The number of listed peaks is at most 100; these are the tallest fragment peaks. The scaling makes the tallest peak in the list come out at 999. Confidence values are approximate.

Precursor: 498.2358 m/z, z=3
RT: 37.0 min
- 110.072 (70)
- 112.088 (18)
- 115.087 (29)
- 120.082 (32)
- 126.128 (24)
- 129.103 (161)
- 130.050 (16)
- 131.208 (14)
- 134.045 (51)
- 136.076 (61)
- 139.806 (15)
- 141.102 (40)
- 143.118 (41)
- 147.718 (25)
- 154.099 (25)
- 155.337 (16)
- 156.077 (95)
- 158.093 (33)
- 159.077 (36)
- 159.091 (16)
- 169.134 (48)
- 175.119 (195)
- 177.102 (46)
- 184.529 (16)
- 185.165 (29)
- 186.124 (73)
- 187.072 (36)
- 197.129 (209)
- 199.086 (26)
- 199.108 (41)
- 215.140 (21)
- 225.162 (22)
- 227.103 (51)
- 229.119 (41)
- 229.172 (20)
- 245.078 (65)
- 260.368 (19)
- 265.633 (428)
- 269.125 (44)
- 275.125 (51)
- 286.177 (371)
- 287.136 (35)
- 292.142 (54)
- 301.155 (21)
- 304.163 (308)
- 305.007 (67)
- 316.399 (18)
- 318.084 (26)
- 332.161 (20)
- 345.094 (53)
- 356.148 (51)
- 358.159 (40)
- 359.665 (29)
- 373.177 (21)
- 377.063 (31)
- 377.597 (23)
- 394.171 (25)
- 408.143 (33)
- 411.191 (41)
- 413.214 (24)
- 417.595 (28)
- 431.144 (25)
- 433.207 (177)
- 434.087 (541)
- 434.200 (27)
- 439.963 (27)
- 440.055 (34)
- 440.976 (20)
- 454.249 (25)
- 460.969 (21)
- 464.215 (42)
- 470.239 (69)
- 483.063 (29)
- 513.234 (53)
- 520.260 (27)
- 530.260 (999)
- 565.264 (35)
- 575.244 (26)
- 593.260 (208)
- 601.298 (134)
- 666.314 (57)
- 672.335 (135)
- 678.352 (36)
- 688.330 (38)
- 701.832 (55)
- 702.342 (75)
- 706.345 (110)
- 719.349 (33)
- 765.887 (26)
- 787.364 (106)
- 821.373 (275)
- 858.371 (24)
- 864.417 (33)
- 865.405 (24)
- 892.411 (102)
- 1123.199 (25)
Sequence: (cam)-KYDEIDAAPEER (likely)
Neutral mass: 1491.686 Da
Ions assigned: y1 = 175.119, y2 = 304.163, y3 = 433.207, y4 = 530.260, y4(2+) = 265.633, y5 = 601.298, y5(2+) = 301.155, y6 = 672.335, y7 = 787.364, b1 = 186.124, b3 = 464.215, b4 = 593.260, b5 = 706.345, b6 = 821.373, b6(2+) = 411.191, b7 = 892.411, y1-NH3 = 158.093, y2-NH3 = 287.136, y4-NH3 = 513.234, b2-NH3 = 332.161, b4-H2O = 575.244, b5-H2O = 688.330, a4 = 565.264, a5 = 678.352, a7 = 864.417, internal DA-CO = 159.077, internal DA = 187.072, internal PE-CO = 199.108, internal PE = 227.103, internal ID = 229.119, internal DE = 245.078, internal PEE = 356.148, internal YDE = 408.143, immonium R-NH3 = 112.088, immonium Y = 136.076

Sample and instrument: The sample is from Arabidopsis thaliana. The study asks how blue light intensity reaches the Arabidopsis circadian clock, showing that CRY2 binds the clock protein PRR9 and limits its phosphorylation. Immunoprecipitation-mass spectrometry of PRR9-GFP from blue-light-exposed transgenic seedlings, in biological replicates, was used to map in vivo PRR9 phosphorylation sites. Conditions of this sample: genotype: PRR9:PRR9-GFP transgenic; material: seedlings; treatment: blue light 40 µmol m-2 s-1; time: 5 h blue light from ZT0 (ZT5); medium: MS medium with 3% sucrose; extract: GFP-Trap immunoprecipitation of PRR9-GFP, on-bead trypsin digest. Peptides were produced with trypsin as the protease. For these measurements the instrument was Orbitrap Fusion Lumos and fragmentation was done by HCD.